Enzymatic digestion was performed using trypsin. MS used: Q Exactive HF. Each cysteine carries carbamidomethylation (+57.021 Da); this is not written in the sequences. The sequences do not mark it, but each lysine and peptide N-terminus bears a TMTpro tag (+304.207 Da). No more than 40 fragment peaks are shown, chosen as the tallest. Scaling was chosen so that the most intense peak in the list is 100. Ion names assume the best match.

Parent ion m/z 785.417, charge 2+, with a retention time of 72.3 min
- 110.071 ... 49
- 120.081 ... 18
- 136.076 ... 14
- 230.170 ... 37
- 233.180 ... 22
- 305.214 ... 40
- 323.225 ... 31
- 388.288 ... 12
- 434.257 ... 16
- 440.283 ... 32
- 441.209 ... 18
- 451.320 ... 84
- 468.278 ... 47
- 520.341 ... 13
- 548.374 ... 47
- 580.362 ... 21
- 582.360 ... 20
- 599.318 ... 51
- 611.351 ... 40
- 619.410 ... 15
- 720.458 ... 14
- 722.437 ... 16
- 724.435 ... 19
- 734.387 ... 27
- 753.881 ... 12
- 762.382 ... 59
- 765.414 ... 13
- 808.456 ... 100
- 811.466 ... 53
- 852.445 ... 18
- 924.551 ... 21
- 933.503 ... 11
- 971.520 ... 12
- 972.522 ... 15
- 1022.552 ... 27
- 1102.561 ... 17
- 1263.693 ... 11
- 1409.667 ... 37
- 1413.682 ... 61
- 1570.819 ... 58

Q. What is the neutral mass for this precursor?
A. 1568.819 Da = 2 × (m/z − 1.00728).

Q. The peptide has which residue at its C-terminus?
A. Lysine, i.e. K.

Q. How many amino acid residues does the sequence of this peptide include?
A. 7 residues long.

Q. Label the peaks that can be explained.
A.
mz,ion
451.320,y1
582.360,y2
808.456,y4
971.520,y5
1102.561,y6
468.278,b1
599.318,b2
762.382,b3
440.283,a1
734.387,a3
136.076,immonium Y
305.214,intact tag

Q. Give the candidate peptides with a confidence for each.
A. YMYPEMK (99%)

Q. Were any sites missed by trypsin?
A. No missed sites.

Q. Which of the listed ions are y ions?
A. y1, y2, y4, y5 and y6.

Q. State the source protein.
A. DENN domain-containing protein 11 (Dennd11, Q0PGW2), residues 221 to 227.